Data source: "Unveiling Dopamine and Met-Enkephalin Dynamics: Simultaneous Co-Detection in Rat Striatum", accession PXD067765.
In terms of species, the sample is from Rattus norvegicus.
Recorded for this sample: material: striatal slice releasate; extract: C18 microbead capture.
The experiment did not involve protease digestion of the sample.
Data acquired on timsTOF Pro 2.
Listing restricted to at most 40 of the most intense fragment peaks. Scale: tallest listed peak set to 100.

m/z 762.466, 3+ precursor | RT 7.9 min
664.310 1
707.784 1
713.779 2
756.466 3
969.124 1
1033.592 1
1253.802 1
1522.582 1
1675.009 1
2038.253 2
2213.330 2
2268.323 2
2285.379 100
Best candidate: AGKLKDKGKVKVIKKEGKTTE (60%)
What each peak is: 664.310 = y6 | 756.466 = precursor-H2O+++ | 1033.592 = y9 | 2285.379 = precursor